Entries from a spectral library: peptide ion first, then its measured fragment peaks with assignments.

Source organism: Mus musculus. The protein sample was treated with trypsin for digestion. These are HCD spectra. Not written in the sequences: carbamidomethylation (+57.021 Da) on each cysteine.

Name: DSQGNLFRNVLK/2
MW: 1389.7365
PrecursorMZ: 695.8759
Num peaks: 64
101.071 392 Imm-Q
105.066 102
110.072 75
112.040 87
120.081 125 Imm-F
129.066 147
129.102 781 y1-H2O
130.050 71
130.086 751 y1-NH3
143.118 114
147.113 999 y1
157.061 222
175.071 205 a2
185.056 252 b2-H2O
186.124 77
198.087 112 internal SQ-H2O
202.082 216
203.066 172 b2
216.098 174 internal SQ
220.093 103
240.098 74
242.186 106 y2-H2O
260.197 490 y2
283.103 112
313.114 231 b3-H2O
331.125 67 b3
396.188 65
406.712 78
418.220 73 internal FRN
459.725 110 b8(2+)
473.306 74 y4
485.163 88 b5-NH3
489.293 104
516.746 113 b9(2+)
531.306 68 internal NLFR
552.283 86
586.333 79 y10-NH3(2+)
594.846 106 y10(2+)
629.409 160 y5
638.362 200 y11(2+)
648.382 101
687.363 95 prec-NH3(2+)
702.368 105
759.452 111 y6-NH3
773.440 133
776.477 403 y6
801.434 90
813.399 88
889.560 293 y7
914.517 75
917.461 83
918.446 134 b8
932.532 149
988.531 105
1003.605 230 y8
1015.455 110 b9-NH3
1016.529 69
1032.485 356 b9
1043.601 139 y9-NH3
1060.626 622 y9
1103.558 308 a10
1131.553 265 b10
1216.642 138 a11
1244.639 159 b11
Confidence in the match: confident, 99%

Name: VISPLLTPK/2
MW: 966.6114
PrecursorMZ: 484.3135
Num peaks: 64
101.071 77
110.072 47
115.087 60
120.081 36
129.102 143 y1-H2O
130.086 58 y1-NH3
136.076 24
142.123 25
143.118 39
147.113 134 y1
157.097 85 internal SP-CO
171.113 19
183.150 115 internal PL-CO
185.092 74 internal SP
185.165 999 a2
187.144 469 internal LT-CO
198.124 23
199.181 18 internal LL-CO
201.123 48 internal IS
211.144 150 internal PL
213.160 293 b2
215.139 69 internal LT
226.119 160
226.155 70 y2-H2O
227.175 20 internal LL
244.166 352 y2
248.161 45
280.166 76 internal ISP-H2O
298.176 195 internal ISP
300.192 40 b3
301.187 60
324.228 92 internal PLL
334.721 161 y6(2+)
345.213 179 y3
357.158 48
376.695 41
381.213 34
383.265 56
393.249 25
395.229 21
399.224 29
407.265 68
411.260 106 internal ISPL
425.276 82 internal PLLT
440.287 86 y4-H2O
458.298 61 y4
467.285 18
476.287 31
494.298 99
505.231 19
512.308 133
526.270 29
527.274 33
571.381 88 y5
638.307 21
650.424 23 y6-H2O
655.329 20
668.434 152 y6
711.441 21
737.456 66 y7-H2O
751.382 20
752.383 64
755.467 290 y7
868.551 32 y8
Confidence in the match: confident, 99%

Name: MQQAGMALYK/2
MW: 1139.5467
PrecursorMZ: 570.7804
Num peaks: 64
101.071 139 Imm-Q
102.055 34
104.053 861 Imm-M
110.072 137
113.071 42
120.081 136
129.066 74 internal AG
129.102 999 y1-H2O
130.086 245 y1-NH3
133.043 38
136.076 281 Imm-Y
147.113 317 y1
149.074 385
155.081 74
157.134 38
159.092 41
167.082 40
169.097 35
183.149 32
185.165 87
189.069 34 internal GM
197.129 48
200.103 100 internal QA
212.103 47
215.139 98
218.150 39
226.053 36
226.118 52
240.098 85
243.080 129 b2-NH3
249.160 32
257.124 65 internal QQ
260.106 366 b2
270.109 76
295.140 94
310.176 247 y2
311.135 40
322.714 82
325.187 33
331.143 80 internal AGMA
368.157 71
371.138 141 b3-NH3
373.191 33 internal GMAL
388.165 49 b3
390.198 43
391.243 45
416.233 38
417.244 41
423.260 76 y3
441.192 31 b4-H2O
442.175 130 b4-NH3
444.228 43
459.202 42 b4
494.297 95 y4
496.756 32
499.196 53 b5-NH3
600.335 89
606.329 32
682.362 106 y6
753.400 88 y7
864.430 63 y8-NH3
882.456 32
898.497 42
899.503 93
Confidence in the match: confident, 98%

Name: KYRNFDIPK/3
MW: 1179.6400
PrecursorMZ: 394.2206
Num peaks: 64
101.108 60 a1
110.072 128
115.087 68
116.071 139
119.082 92
120.081 238 Imm-F
129.102 999 y1-H2O
130.087 471 y1-NH3
136.076 150 Imm-Y
141.102 132
143.118 49
147.113 602 y1
155.118 128
157.134 39
169.097 54
183.113 126
185.129 83
185.165 51
187.108 43
187.144 49
199.181 59
200.140 483
201.124 64
209.129 47
211.144 52
215.139 40
226.155 196 y2-H2O
227.103 39
228.134 53
229.118 39
240.135 45
244.166 701 y2
258.145 157
260.197 40
262.140 48
276.156 144
284.197 43
303.145 70
308.197 38
320.172 40
332.682 113
345.213 50
357.250 62 y3
368.201 52
375.224 116
376.713 69
404.193 572 b6-NH3(2+)
412.706 231 b6(2+)
446.261 140
446.736 44
455.251 81 y4-NH3
461.234 37
526.780 63 y8(2+)
533.248 99 internal RNFD
553.289 49
559.345 139
624.326 64
679.286 46
696.310 990
804.475 51
805.476 54
807.378 302 b6-NH3
809.395 165
824.406 242 b6
Confidence in the match: confident, 99%

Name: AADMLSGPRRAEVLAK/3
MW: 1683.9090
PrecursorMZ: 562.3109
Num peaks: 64
101.071 84
104.053 162 Imm-M
110.072 212
115.087 978 a2
120.081 92
129.102 999 y1-H2O
130.086 670 y1-NH3
136.076 177
141.102 82
143.082 530 b2
143.118 72
147.113 612 y1
155.118 112
169.097 96
169.134 69
171.077 78
173.129 77
186.124 66
197.129 116
200.140 88 y2-H2O
201.123 115 y2-NH3
217.136 92
218.150 227 y2
219.080 95 internal DM-CO
247.075 113 internal DM
254.150 112
258.108 382 b3
313.151 78
428.250 67
428.732 135
476.609 72 y13(3+)
499.763 82
525.303 162
583.836 74 y11-NH3(2+)
591.842 84
592.348 158 y11(2+)
605.842 83
612.337 105
614.314 88
628.313 244 b12(2+)
641.358 77
648.891 151 y12(2+)
649.401 83
650.365 271
663.852 137
677.851 91 b13(2+)
684.875 84
698.873 111
705.406 78 y13-H2O(2+)
705.901 116 y13-NH3(2+)
707.877 345
714.411 503 y13(2+)
720.393 329
734.391 255 b14(2+)
743.397 198
755.912 199
762.919 77 y14-H2O(2+)
763.414 204 y14-NH3(2+)
769.908 82 b15(2+)
771.924 840 y14(2+)
778.916 122
798.935 120 y15-NH3(2+)
807.444 436 y15(2+)
856.457 128
Confidence in the match: confident, 99%